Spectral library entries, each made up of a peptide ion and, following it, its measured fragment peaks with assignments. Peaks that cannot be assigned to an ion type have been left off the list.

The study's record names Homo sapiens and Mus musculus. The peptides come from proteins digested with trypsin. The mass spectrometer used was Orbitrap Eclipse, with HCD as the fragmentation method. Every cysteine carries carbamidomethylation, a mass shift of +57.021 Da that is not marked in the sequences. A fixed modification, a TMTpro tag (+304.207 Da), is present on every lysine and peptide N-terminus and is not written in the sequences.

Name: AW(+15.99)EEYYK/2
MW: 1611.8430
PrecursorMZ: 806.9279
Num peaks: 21
136.076 13 immonium Y
305.214 66 tag ion
314.114 20 int. W(+15.99)E-H2O
332.124 11 int. W(+15.99)E
348.257 67 a_1
376.252 100 b_1
443.156 22 int. W(+15.99)EE-H2O
451.320 55 y_1
461.167 8 int. W(+15.99)EE
578.326 21 b_2
614.383 41 y_2
679.373 14 a_3
707.368 33 b_3
777.446 26 y_3
836.410 58 b_4
906.488 14 y_4
971.478 15 a_5
999.473 35 b_5
1035.531 8 y_5
1162.537 12 b_6
1219.593 21 y_6-H2O
Certainty: 90%

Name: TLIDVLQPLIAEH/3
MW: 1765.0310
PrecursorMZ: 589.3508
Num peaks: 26
156.077 32 y_1
183.149 15 int. PL-CO
185.129 3 int. IA
211.144 19 int. PL
229.118 5 int. ID
242.150 4 int. LQ
267.109 10 y_2-H2O
285.119 7 y_2
305.215 5 tag ion
324.228 7 int. PLI
356.157 14 y_3
395.265 5 int. PLIA
406.262 20 b_1
469.240 8 y_4
491.351 3 a_2
501.336 4 b_2-H2O
519.346 39 b_2
524.308 5 int. PLIAE
582.324 4 y_5
632.430 10 b_3
679.377 12 y_6
747.457 100 b_4
790.410 4 y_7-NH3
818.531 3 a_5
846.524 21 b_5
959.607 3 b_6
Certainty: 99%

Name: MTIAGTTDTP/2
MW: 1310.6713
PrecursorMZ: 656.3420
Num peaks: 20
159.076 8 int. GT
199.108 7 y_2-H2O
217.082 33 int. TD
217.118 14 y_2
305.214 20 tag ion
314.135 11 y_3-H2O
318.130 9 int. TTD
408.260 10 a_1
436.255 43 b_1
509.307 7 a_2
519.292 19 b_2-H2O
537.302 94 b_2
622.391 21 a_3
632.376 18 b_3-H2O
650.386 100 b_3
721.423 68 b_4
778.445 50 b_5
861.484 13 b_6-H2O
879.493 12 b_6
1095.566 9 b_8
Certainty: 99%

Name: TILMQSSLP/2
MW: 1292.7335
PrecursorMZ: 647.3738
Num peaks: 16
229.155 3 y_2
260.106 7 int. MQ
305.214 3 tag ion
406.262 13 b_1
491.351 3 a_2
501.336 3 b_2-H2O
519.346 39 b_2
604.436 5 a_3
632.430 100 b_3
735.476 4 a_4
763.470 40 b_4
891.529 6 b_5
960.550 3 b_6-H2O
978.560 2 b_6
1047.582 8 b_7-H2O
1065.591 1 b_7
Certainty: 99%